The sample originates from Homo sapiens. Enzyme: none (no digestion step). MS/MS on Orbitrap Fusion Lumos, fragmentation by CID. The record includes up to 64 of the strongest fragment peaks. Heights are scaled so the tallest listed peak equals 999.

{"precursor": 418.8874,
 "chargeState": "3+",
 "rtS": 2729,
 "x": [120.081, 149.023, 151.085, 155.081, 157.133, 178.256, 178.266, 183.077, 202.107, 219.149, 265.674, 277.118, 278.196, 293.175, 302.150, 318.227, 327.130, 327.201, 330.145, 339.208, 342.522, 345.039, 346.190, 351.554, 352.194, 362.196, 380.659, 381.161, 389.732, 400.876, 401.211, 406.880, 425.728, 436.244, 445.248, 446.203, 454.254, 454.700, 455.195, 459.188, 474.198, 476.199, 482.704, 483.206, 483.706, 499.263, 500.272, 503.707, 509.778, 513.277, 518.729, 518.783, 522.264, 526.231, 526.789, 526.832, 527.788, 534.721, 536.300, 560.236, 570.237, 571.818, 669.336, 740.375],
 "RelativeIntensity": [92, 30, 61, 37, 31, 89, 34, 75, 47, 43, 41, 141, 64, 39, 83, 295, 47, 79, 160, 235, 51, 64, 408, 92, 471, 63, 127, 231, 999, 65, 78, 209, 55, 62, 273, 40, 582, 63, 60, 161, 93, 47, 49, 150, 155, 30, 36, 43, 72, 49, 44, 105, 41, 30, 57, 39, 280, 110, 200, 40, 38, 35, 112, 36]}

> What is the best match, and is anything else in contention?
EAFETFINKR
Certainty: firm, 99%

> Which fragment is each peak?
m/z 120.081: imm. F
m/z 183.077: b(2)-H2O
m/z 265.674: y(4)++
m/z 330.145: b(3)-H2O
m/z 339.208: y(5)++
m/z 352.194: y(8)+++
m/z 389.732: y(6)++
m/z 445.248: y(7)-H2O++
m/z 454.254: y(7)++
m/z 459.188: b(4)-H2O
m/z 518.783: y(8)-H2O++
m/z 527.788: y(8)++
m/z 560.236: b(5)-H2O